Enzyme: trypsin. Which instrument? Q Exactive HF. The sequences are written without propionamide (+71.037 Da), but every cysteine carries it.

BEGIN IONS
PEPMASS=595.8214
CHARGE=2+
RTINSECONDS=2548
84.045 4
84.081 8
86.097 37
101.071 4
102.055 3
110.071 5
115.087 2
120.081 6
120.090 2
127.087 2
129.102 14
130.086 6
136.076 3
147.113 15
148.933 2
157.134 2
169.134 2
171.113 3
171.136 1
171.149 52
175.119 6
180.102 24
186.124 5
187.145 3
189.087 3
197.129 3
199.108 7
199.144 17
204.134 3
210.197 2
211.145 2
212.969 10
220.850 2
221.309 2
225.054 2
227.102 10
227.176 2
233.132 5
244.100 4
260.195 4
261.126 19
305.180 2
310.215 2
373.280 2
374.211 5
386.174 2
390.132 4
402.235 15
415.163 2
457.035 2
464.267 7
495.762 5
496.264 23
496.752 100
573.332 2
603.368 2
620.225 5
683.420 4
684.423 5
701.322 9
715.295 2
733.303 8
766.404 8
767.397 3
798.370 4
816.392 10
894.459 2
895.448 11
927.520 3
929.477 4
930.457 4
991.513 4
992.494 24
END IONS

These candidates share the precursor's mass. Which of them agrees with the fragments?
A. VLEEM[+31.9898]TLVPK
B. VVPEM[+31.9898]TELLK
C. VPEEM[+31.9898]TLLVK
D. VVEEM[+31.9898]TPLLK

Option: B; peptide: VVPEM[+31.9898]TELLK.

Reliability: 0.90
Assignments:
| m/z | ion |
|---|---|
| 496.752 | y8^2+ |
| 171.149 | a2 |
| 86.097 | Imm-L/I |
| 992.494 | y8 |
| 199.144 | b2 |
| 147.113 | y1 |
| 129.102 | y1-18 |
| 895.448 | y7 |
| 227.102 | internal-PE |
| 766.404 | y6 |
| 84.081 | Imm-K-17 |
| 733.303 | internal-PEM[+31.9898]TEL |
| 199.108 | internal-PE-28 |
| 130.086 | y1-17 |
| 620.225 | internal-PEM[+31.9898]TE |
| 84.045 | Imm-E-18 |
| 390.132 | internal-PEM[+31.9898] |
| 260.195 | y2 |
| 102.055 | Imm-E |
| 197.129 | internal-VP |
| 169.134 | internal-VP-28 |
| 603.368 | y5 |
| 373.280 | y3 |
| 227.176 | internal-LL |